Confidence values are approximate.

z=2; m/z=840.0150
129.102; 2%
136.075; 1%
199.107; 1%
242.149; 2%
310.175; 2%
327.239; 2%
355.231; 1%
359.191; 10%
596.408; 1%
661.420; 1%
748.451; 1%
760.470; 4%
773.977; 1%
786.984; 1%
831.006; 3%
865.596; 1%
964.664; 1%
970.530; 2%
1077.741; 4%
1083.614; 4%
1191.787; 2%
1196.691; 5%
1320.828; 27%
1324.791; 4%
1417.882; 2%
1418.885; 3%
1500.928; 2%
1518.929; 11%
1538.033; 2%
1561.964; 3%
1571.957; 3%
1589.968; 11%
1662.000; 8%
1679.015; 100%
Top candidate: LAGLKILRVINEPTAA, near certain, 99%
Precursor error: +0.8 ppm | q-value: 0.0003 | Protein's organism: Bos taurus | Neutral mass: 1678.015 Da | Stretches of unproven order: L1-G3
Assigned peaks: 359.191 is y4; 970.530 is y9; 1083.614 is y10; 1196.691 is y11; 1324.791 is y12; 242.149 is b3; 355.231 is b4; 596.408 is b6; 865.596 is b8; 964.664 is b9; 1077.741 is b10; 1191.787 is b11; 1320.828 is b12; 1417.882 is b13; 1518.929 is b14; 1589.968 is b15; 1500.928 is b14-H2O; 1571.957 is b15-H2O; 327.239 is a4; 1561.964 is a15; 831.006 is p-H2O++; 1679.015 is p; 199.107 is PT internal; 1418.885 is b13 isotope

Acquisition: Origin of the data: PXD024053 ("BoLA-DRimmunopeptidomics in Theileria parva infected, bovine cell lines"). The biological source of the sample is Bos taurus. Note that the peptides were measured with no protease digestion.